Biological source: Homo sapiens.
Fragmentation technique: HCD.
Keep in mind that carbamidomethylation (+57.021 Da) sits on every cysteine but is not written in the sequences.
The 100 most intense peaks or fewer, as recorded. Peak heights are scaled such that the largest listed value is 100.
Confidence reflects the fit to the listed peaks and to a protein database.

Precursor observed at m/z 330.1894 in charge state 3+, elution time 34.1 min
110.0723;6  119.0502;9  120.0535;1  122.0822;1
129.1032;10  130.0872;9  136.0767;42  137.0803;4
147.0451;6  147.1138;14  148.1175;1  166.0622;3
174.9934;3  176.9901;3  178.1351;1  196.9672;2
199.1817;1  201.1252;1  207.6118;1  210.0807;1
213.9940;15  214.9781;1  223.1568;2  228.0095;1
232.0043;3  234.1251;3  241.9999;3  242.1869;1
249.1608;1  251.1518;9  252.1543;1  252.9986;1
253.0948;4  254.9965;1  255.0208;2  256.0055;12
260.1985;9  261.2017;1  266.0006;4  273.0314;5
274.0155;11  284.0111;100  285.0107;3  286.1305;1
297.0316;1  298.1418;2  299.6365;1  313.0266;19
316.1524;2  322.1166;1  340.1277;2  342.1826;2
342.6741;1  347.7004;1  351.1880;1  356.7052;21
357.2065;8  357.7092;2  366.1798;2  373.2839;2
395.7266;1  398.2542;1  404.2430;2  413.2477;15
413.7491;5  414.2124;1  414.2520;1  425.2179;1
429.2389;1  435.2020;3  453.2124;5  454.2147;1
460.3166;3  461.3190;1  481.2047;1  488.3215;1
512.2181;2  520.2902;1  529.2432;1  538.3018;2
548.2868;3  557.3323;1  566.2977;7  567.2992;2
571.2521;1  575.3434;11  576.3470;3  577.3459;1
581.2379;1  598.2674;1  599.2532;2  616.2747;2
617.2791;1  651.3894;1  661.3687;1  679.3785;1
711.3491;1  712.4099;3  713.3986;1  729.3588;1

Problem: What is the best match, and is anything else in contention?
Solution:
  YLHDSLLK, 99%

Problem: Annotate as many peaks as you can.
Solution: imm H (110.0723), y1-18 (129.1032), y1-17 (130.0872), imm Y (136.0767), imm Y 13C (137.0803), y1 (147.1138), y1 13C (148.1175), b3(2+) (207.6118), y2-18 (242.1869), a2 (249.1608), y2 (260.1985), y2 13C (261.2017), int(DSL-18) (298.1418), b5-18(2+) (299.6365), int(DSL) (316.1524), int(HDS-18) (322.1166), int(HDS) (340.1277), y6-18(2+) (347.7004), y6(2+) (356.7052), y6(2+) 13C (357.2065), y6(2+) 13C2 (357.7092), int(LHD) (366.1798), y3 (373.2839), y7-18(2+) (404.2430), y7(2+) (413.2477), y7(2+) 13C (413.7491), b3 (414.2124), y7(2+) 13C2 (414.2520), int(DSLL) (429.2389), int(LHDS) (453.2124), int(LHDS) 13C (454.2147), y4 (460.3166), y4 13C (461.3190), b4 (529.2432), y5-18 (557.3323), y5 (575.3434), y5 13C (576.3470), y5 13C2 (577.3459), b5-18 (598.2674), b5 (616.2747), b5 13C (617.2791), b6-18 (711.3491), y6 (712.4099), b6 (729.3588)

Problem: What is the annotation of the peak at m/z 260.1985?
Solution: m/z 260.1985 represents y2, namely the last 2 residues (LK), charge 1+.

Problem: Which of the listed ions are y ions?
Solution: y1, y2, y3, y4, y5, y6 and y7.

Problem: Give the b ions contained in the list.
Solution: b3, b4, b5 and b6.